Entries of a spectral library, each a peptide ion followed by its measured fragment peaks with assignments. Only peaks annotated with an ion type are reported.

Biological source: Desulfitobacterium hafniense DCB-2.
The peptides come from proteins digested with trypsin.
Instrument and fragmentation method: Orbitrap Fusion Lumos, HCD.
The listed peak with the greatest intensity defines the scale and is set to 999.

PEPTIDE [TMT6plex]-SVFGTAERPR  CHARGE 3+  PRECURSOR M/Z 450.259
102.0555:179 Imm-E
112.0876:145 Imm-R-NH3
120.0815:921 Imm-F
158.0934:203 y1-NH3
175.1200:655 y1
230.1716:999 intact tag
255.1467:282 y2-NH3
272.1735:408 y2
289.2084:98 a1
317.2042:407 b1
388.2787:211 a2
393.7180:137 y7^2
411.2487:115 y3-NH3
416.2736:931 b2
467.2509:126 y8^2
516.7852:96 y9^2
540.2932:160 y4-NH3
563.3421:192 b3
611.3289:389 y5-NH3
620.3646:396 b4
712.3771:136 y6-NH3
769.4009:263 y7-NH3
786.4276:101 y7
916.4715:183 y8-NH3
933.4882:122 y8
Estimated probability: 99%

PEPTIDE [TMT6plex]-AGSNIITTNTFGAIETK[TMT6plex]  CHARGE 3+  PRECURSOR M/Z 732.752
120.0814:113 Imm-F
185.0931:52 int. TT-H2O
197.1295:31 int. IT-H2O
198.0884:76 int. TN-H2O
203.1037:31 int. TT
205.0983:55 int. FG
215.1403:43 int. IT
216.0990:109 int. TN
221.1297:41 int. TF-CO
230.1714:281 intact tag
249.1248:29 int. TF
276.1358:40 int. FGA
288.1359:28 int. TFG-H2O
299.1366:78 int. TTN-H2O
301.2090:41 b1
306.1466:35 int. TFG
317.1475:61 int. TTN
358.2311:28 b2
376.2782:295 y1
445.2638:70 b3
477.3265:463 y2
531.3122:84 a4
541.2963:25 b4-H2O
559.3072:808 b4
588.3591:98 y3-H2O
606.3697:540 y3
644.3969:342 a5
672.3917:999 b5
719.4543:283 y4
757.4809:62 a6
785.4761:551 b6
790.4915:111 y5
829.5022:27 y6-H2O
847.5135:331 y6
868.5136:101 b7-H2O
886.5243:260 b7
969.5614:68 b8-H2O
987.5722:86 b8
994.5823:123 y7
1095.6302:39 y8
1101.6154:74 b9
1184.6528:44 b10-H2O
1202.6631:25 b10
Estimated probability: 99%

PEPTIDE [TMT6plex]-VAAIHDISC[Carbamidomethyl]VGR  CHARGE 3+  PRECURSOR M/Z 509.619
110.0720:707 Imm-H
112.0878:12 Imm-R-NH3
133.0440:22 Imm-C(cam)
158.0936:40 y1-NH3
175.1202:89 y1
201.1248:40 int. IS
215.1154:31 y2-NH3
229.1199:29 int. DI
230.1718:59 intact tag
232.1131:33 int. C[Carbamidomethyl]V-CO
232.1420:34 y2
248.0717:59 int. SC[Carbamidomethyl]
251.1520:12 int. IH
253.0949:172 int. HD
260.1082:21 int. C[Carbamidomethyl]V
301.2460:47 a1
314.1846:39 y3-NH3
316.1526:15 int. DIS
329.2411:108 b1
331.2113:37 y3
343.1459:23 int. ISC[Carbamidomethyl]-H2O
347.1408:20 int. SC[Carbamidomethyl]V
361.1566:13 int. ISC[Carbamidomethyl]
361.2344:97 b5^2
366.1799:30 int. IHD
372.2837:21 a2
400.2789:303 b2
418.7482:256 b6^2
443.3214:96 a3
471.3165:999 b3
472.2277:70 y8^2
474.2163:21 y4-NH3
475.2906:17 b7^2
491.2430:70 y4
518.8077:12 b8^2
556.4062:109 a4
561.2487:18 y5-NH3
578.2753:364 y5
584.4011:626 b4
673.3491:23 y6-H2O
691.3599:390 y6
788.3768:28 y7-H2O
789.3661:25 y7-NH3
806.3873:537 y7
836.4884:13 b6
943.4465:95 y8
Estimated probability: 99%

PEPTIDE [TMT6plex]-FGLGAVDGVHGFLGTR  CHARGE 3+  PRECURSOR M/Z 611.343
110.0720:838 Imm-H
120.0815:81 Imm-F
158.0932:95 y1-NH3
175.1200:122 y1
195.0888:144 int. HG
230.1715:196 intact tag
237.1359:41 int. VH
294.1579:49 int. GVH
316.1634:88 y3-NH3
333.1900:83 y3
342.1586:51 int. HGF
377.2404:143 b1
385.2114:68 y7-H2O^2
394.2167:408 y7^2
434.2633:260 b2
446.2747:159 y4
472.2623:91 y9^2
519.3524:121 a3
547.3484:217 b3
593.3446:212 y5
604.3700:565 b4
647.4130:334 a5
650.3661:999 y6
675.4075:831 b5
774.4757:259 b6
787.4261:415 y7
886.4881:59 y8
889.5031:138 b7
943.5156:177 y9
946.5246:390 b8
1017.5965:88 a9
1045.5940:99 b9
1046.5958:99 b9 isotope
1058.5432:325 y10
Estimated probability: 99%

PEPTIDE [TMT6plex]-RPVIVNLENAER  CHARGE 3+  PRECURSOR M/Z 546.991
102.0556:118 Imm-E
158.0934:233 y1-NH3
175.1200:999 y1
230.1716:194 intact tag
287.1368:114 y2-NH3
291.7020:248 b3^2
348.2444:265 b4^2
375.2011:151 y3
386.2741:154 b1
397.7790:252 b5^2
454.8007:856 b6^2
472.2182:164 y4-NH3
489.2446:652 y4
511.3432:299 b7^2
541.3184:158 precursor-NH3^3
541.6502:256 precursor-NH3^3 isotope
554.4017:106 a3
565.3701:866 b3-NH3
575.8647:533 b8^2
582.3968:171 b3
600.2769:126 y5-H2O
618.2877:667 y5
632.8865:376 b9^2
633.3876:470 b9^2 isotope
667.4860:234 a4
668.4050:98 b10^2
668.9062:136 b10^2 isotope
678.4546:568 b4-NH3
695.4812:262 b4
731.3723:487 y6
766.5548:121 a5
777.5231:145 b5-NH3
794.5500:151 b5
828.3900:219 y7-NH3
845.4156:860 y7
891.5664:147 b6-NH3
908.5932:390 b6
944.4841:457 y8
1057.5690:150 y9
1253.6896:216 y11
1254.6925:234 y11 isotope
Estimated probability: 99%